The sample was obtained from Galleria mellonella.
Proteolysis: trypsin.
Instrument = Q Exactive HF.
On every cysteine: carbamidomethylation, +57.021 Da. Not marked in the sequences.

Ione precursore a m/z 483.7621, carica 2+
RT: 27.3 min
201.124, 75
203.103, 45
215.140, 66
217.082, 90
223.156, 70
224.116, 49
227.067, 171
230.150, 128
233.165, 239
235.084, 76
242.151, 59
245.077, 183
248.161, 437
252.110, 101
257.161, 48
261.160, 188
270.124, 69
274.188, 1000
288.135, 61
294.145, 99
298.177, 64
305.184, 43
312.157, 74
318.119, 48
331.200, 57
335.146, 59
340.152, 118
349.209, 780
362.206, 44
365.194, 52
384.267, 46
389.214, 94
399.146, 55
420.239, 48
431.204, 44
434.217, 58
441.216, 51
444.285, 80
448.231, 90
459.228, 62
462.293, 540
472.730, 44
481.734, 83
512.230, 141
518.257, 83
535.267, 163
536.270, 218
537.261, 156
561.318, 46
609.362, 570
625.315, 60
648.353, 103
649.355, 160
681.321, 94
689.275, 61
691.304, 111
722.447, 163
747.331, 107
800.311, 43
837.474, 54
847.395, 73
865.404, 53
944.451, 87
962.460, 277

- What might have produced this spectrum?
  EDLFITTK
Reliability: very strong

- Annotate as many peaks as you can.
  349.209 = y(3) | 609.362 = y(5) | 462.293 = y(4) | 248.161 = y(2) | 245.077 = b(2) | 227.067 = b(2)-H2O | 722.447 = y(6) | 230.150 = y(2)-H2O | 340.152 = b(3)-H2O | 217.082 = a(2) | 444.285 = y(4)-H2O | 331.200 = y(3)-H2O | 837.474 = y(7) | 362.206 = FIT internal | 305.184 = y(5)++

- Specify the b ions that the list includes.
  b2.